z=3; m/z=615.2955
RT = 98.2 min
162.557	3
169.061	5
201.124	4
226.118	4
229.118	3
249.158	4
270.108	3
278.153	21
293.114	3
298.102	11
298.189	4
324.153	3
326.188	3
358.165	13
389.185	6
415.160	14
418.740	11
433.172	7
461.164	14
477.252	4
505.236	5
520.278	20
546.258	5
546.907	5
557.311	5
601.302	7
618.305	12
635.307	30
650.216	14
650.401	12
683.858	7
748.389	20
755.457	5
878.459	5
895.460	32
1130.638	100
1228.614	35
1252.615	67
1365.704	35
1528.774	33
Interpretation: EGEYINDKFIDIEMK
Confidence: 0.99
Also possible: nothing close
PTMs: none
Molecular formula: C82H126N18O28S
Calculated monoisotopic mass: 1842.8710 Da
Precursor mass error: -3.4 ppm
Cleavages seen: 8 of 14
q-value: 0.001
Residues whose order the peaks leave open: E1-E3, N6-K8, I12-E13, M14-K15
Identified fragments:
* 278.153 = y2
* 520.278 = y4
* 635.307 = y5
* 748.389 = y6
* 895.460 = y7
* 1252.615 = y10
* 1365.704 = y11
* 1528.774 = y12
* 389.185 = y3-H2O
* 618.305 = y10-NH3^2
* 169.061 = b2-H2O
* 298.102 = b3-H2O
* 461.164 = b4-H2O
* 201.124 = internal ID-CO
* 229.118 = internal ID
* 293.114 = internal EY
* 505.236 = internal NDKF

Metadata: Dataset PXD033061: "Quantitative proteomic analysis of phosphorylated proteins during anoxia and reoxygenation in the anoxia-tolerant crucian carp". The specimen is from Carassius carassius. Conditions of this sample: material: brain; extract: phosphopeptides (TiO2 enrichment). The proteins underwent trypsin digestion. Recorded on Q Exactive.